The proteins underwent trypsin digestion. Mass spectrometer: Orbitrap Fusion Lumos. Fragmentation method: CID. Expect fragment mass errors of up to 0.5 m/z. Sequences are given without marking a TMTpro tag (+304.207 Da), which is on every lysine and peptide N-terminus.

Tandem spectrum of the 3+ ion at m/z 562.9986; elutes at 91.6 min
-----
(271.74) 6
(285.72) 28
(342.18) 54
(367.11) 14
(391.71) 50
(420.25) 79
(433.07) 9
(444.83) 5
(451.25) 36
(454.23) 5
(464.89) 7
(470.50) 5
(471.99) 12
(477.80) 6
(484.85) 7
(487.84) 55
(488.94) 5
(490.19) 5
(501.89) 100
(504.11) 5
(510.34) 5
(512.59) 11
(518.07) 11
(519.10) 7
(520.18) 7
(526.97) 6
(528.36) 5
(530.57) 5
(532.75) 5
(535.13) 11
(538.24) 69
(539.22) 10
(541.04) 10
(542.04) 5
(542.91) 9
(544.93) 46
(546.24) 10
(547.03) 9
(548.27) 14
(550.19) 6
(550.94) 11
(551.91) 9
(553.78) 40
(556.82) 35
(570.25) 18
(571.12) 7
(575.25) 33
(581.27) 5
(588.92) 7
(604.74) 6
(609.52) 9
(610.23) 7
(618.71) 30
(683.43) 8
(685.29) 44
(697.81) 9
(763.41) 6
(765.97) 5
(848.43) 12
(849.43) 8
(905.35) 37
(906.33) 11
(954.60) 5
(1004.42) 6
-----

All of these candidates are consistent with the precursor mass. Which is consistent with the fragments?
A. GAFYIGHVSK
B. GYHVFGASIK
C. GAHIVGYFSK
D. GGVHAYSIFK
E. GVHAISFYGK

GAHIVGYFSK, listed as C. How many b and y ions does each candidate match? 5 for A, 3 for B, 16 for C, 6 for D and 5 for E.

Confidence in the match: secure, 99%
Ions assigned: y1 at 451.25 | y2 at 538.24 | y3 at 685.29 | y4 at 848.43 | y5 at 905.35 | y6 at 1004.42 | b2 at 433.07 | b3 at 570.25 | b3^2 at 285.72 | b4 at 683.43 | b4^2 at 342.18 | b5^2 at 391.71 | b6^2 at 420.25 | b7^2 at 501.89 | b8^2 at 575.25 | b9^2 at 618.71 | y2-18 at 520.18 | p-18^3 at 556.82 | y2 13C at 539.22 | b3 13C at 571.12 | y4 13C at 849.43 | y5 13C at 906.33